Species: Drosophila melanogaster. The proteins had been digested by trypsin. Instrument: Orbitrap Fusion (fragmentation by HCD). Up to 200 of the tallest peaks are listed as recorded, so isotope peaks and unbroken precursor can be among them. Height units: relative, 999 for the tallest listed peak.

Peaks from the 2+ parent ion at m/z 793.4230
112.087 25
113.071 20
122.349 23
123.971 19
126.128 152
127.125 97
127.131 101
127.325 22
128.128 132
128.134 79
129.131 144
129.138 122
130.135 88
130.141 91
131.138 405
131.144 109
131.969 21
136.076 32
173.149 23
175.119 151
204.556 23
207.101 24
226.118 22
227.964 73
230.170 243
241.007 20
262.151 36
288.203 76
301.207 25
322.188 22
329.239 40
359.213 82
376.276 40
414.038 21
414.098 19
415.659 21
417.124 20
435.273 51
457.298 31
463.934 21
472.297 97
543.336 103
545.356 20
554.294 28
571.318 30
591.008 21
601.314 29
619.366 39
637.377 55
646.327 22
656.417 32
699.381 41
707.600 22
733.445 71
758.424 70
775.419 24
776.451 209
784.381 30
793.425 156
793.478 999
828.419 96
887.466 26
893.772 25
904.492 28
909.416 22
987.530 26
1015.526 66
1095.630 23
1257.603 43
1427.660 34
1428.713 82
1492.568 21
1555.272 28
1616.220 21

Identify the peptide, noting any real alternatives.
[+229.1629]-VQSVDEQPGEIR (99%)

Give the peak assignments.
112.09 immonium R-NH3; 126.13 tag reporter; 127.13 tag reporter; 127.13 tag reporter; 128.13 tag reporter; 128.13 tag reporter; 129.13 tag reporter; 129.14 tag reporter; 130.14 tag reporter; 130.14 tag reporter; 131.14 tag reporter; 131.14 tag reporter; 175.12 y1; 230.17 tag ion; 288.20 y2; 329.24 b1; 457.30 b2; 554.29 y5-NH3; 571.32 y5; 699.38 y6; 758.42 b5; 793.43 parent 2+; 828.42 y7; 887.47 b6; 987.53 a7; 1015.53 b7; 1257.60 y11

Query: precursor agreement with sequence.
Computed m/z 793.4228, giving +0.3 ppm error.